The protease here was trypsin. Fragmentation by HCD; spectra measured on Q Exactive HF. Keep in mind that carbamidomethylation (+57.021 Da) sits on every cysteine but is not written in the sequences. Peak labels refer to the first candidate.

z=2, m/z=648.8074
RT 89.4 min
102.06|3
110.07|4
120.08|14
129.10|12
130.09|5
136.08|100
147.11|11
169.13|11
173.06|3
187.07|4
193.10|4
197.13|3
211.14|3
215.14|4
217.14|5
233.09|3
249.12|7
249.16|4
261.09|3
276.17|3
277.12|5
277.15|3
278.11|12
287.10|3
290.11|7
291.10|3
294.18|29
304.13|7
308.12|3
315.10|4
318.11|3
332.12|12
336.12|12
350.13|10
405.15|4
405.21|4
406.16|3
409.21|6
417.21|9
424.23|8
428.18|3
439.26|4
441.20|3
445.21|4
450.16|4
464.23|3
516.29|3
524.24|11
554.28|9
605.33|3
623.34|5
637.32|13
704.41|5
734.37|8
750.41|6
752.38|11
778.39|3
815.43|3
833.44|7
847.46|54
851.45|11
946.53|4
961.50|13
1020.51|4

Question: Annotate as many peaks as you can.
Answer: [(147.11, "y1+"), (294.18, "y2+"), (409.21, "y3+"), (524.24, "y4+"), (637.32, "y5+"), (750.41, "y6+"), (847.46, "y7+"), (424.23, "y7++"), (961.50, "y8+"), (173.06, "b2+"), (336.12, "b3+"), (450.16, "b4+"), (129.10, "y1-H2O+"), (130.09, "y1-NH3+"), (276.17, "y2-H2O+"), (277.15, "y2-NH3+"), (318.11, "b3-H2O+"), (308.12, "a3+"), (211.14, "PL internal"), (278.11, "YN internal"), (439.26, "PLLD internal"), (554.28, "PLLDD internal"), (120.08, "imm. F"), (136.08, "imm. Y")]

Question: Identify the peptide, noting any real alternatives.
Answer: DGYNPLLDDFK, firm, 99%

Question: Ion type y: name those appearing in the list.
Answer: y1, y2, y3, y4, y5, y6, y7 and y8.